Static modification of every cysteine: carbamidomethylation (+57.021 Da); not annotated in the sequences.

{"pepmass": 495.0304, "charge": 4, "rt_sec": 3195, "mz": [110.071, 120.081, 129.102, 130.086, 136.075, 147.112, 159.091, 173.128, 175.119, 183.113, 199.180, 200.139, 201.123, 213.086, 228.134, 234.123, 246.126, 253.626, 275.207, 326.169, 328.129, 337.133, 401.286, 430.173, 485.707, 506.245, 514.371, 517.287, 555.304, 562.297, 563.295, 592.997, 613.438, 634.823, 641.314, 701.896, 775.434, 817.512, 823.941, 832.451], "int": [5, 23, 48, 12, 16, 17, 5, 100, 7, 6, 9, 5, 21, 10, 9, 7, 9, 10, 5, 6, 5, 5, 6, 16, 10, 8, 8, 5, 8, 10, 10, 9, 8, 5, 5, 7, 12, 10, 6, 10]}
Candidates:
* SLINFDKDNISDKVLKK (0.90)
Formula: C88H149N23O28 | Monoisotopic mass: 1976.0942 Da | Bond coverage: 7 of 16
Annotated peaks: Imm-F at 120.081 | y1-18 at 129.102 | y1-17 at 130.086 | y1 at 147.112 | a2 at 173.128 | b2-18 at 183.113 | int. IN-28 at 200.139 | b2 at 201.123 | int. IN at 228.134 | y2 at 275.207 | y13^3 at 517.287 | y14^3 at 555.304 | y15^3 at 592.997 | y12^2 at 701.896 | y13^2 at 775.434 | y7 at 817.512 | y14-17^2 at 823.941 | y14^2 at 832.451

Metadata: Sampled organism(s): Homo sapiens. The protease used was trypsin. Fragmented by HCD.